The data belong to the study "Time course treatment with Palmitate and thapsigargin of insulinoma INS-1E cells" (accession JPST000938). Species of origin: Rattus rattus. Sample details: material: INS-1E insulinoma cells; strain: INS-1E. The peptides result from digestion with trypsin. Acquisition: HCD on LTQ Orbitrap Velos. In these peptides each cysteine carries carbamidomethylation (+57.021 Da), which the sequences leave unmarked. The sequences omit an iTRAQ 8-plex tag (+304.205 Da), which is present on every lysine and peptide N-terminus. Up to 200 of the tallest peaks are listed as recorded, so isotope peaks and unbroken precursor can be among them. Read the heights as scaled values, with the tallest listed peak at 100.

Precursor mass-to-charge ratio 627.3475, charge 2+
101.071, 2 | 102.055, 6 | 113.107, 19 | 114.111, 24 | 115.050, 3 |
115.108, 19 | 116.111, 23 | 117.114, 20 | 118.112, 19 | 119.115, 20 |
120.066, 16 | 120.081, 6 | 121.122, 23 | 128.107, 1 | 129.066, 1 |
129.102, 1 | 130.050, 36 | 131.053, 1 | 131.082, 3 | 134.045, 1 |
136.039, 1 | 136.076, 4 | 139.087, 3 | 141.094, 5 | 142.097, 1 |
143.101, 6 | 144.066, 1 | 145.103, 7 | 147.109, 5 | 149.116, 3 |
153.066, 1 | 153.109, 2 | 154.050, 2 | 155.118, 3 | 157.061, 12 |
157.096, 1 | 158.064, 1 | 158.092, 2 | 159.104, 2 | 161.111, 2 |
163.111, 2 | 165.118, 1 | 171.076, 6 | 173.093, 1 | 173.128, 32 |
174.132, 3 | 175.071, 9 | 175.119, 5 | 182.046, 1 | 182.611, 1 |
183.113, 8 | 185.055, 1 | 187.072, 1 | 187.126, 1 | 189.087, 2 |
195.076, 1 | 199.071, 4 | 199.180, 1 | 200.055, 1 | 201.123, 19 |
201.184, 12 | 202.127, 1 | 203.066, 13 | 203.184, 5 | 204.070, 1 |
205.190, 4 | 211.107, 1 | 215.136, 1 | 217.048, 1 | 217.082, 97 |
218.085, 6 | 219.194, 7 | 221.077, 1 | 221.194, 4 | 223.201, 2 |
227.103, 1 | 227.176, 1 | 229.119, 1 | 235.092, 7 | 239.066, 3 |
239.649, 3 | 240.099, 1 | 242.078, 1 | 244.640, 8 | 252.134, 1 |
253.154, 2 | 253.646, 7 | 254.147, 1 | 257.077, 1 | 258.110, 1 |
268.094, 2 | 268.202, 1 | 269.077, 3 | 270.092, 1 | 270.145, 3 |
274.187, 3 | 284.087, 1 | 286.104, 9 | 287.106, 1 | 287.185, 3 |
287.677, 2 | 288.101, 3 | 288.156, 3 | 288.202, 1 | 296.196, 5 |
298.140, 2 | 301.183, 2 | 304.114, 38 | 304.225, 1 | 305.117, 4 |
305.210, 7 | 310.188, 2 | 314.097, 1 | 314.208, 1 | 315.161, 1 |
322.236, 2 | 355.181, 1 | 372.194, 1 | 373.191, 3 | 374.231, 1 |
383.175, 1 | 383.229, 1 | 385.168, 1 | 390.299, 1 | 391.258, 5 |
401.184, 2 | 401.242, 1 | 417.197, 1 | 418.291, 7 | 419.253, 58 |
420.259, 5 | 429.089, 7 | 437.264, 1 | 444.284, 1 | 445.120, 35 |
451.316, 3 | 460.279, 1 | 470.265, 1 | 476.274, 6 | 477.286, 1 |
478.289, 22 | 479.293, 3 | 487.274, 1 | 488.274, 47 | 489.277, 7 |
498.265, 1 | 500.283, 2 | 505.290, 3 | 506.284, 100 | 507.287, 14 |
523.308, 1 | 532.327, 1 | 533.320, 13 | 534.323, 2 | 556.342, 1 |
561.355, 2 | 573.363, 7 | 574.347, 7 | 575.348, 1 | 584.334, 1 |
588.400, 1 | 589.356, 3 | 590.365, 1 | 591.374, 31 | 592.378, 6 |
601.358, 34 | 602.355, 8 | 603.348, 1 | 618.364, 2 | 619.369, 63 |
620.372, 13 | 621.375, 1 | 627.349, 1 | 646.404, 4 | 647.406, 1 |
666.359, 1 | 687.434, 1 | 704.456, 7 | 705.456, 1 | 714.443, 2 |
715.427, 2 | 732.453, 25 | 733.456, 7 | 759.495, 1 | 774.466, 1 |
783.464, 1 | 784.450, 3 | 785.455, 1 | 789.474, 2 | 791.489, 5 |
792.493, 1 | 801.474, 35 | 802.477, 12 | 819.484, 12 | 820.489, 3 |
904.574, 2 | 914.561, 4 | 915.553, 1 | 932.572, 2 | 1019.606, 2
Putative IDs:
- NSLLSLSDT | confident
Molecular formula: C46[13C]7H92N13[15N]O20 | Error: -1.0 ppm | Backbone bonds with an ion: 7 of 8 | Source protein: Eukaryotic translation initiation factor 3 subunit M (Eif3m, A6HNV6) | Measured neutral mass: 1252.680 Da | Stretches of unproven order: D8-T9
Peak identities:
ion	m/z
y2	235.092
b1	419.253
b2	506.284
b3	619.369
b4	732.453
b5	819.484
b6	932.572
b7	1019.606
y1-H2O	102.055
y2-H2O	217.082
y3-H2O	304.114
y4-H2O	417.197
b2-H2O	488.274
b3-H2O	601.358
b4-H2O	714.443
b4-NH3	715.427
b5-H2O	801.474
b6-H2O	914.561
b6-NH3	915.553
a1	391.258
a2	478.289
a3	591.374
a4	704.456
a5	791.489
a6	904.574
parent²⁺	627.349
internal-SL-CO	173.128
internal-SD-CO	175.071
internal-SL-H2O	183.113
internal-SD-H2O	185.055
internal-LL-CO	199.180
internal-SL	201.123
internal-SD	203.066
internal-LL	227.176
internal-SLS-H2O	270.145
internal-SLS	288.156
internal-SLL-H2O	296.196
internal-SLL	314.208
internal-SLLS	401.242
cleaved tag	305.210
tag reporter	113.107
tag reporter	114.111
tag reporter	115.108
tag reporter	116.111
tag reporter	117.114
tag reporter	118.112
tag reporter	119.115
tag reporter	121.122
internal-SL-CO isotope	174.132
internal-SL isotope	202.127
internal-SD isotope	204.070
y2-H2O isotope	218.085
y3-H2O isotope	305.117
b1 isotope	420.259
a2 isotope	479.293
b2-H2O isotope	489.277
b2 isotope	507.287
a3 isotope	592.378
b3-H2O isotope	602.355
b3-H2O 2nd isotope	603.348
b3 isotope	620.372
b3 2nd isotope	621.375
a4 isotope	705.456
b4 isotope	733.456
a5 isotope	792.493
b5-H2O isotope	802.477
b5 isotope	820.489